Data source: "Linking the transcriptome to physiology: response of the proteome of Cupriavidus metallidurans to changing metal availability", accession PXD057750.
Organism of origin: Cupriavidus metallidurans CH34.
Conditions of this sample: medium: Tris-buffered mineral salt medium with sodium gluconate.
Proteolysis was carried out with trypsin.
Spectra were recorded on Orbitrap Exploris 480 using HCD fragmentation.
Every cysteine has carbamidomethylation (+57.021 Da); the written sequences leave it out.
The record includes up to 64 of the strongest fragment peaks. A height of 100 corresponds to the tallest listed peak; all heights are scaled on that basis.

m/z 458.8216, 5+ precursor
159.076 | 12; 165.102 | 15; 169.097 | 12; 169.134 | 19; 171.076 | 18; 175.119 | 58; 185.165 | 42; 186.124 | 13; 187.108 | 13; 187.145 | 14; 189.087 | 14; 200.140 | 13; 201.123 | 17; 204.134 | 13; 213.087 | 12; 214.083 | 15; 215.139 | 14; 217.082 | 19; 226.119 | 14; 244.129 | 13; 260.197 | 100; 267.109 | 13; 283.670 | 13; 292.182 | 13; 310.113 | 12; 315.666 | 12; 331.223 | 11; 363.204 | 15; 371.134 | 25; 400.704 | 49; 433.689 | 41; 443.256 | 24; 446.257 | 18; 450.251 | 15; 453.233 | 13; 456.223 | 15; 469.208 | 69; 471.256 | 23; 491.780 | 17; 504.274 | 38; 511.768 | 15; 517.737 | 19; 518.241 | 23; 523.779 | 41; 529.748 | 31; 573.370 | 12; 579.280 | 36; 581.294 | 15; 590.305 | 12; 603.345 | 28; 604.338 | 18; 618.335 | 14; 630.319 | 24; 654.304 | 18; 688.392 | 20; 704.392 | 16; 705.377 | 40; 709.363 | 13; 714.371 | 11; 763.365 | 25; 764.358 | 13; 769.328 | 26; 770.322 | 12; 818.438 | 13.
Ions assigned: y1 (175.12), b3 (310.11), y2 (331.22), y6 2+ (400.70), b8 2+ (433.69), y7-H2O 2+ (456.22), b9 2+ (469.21), b10 2+ (517.74), b10 2+ 13C (518.24), y8 2+ (529.75), y9 2+ (579.28)
Top hit: GDHLGRN[Deamidated]DAPVVEEPQEDRR
Match probability: 0.80
Could also be: n/a
Precursor neutral mass: 2289.072 Da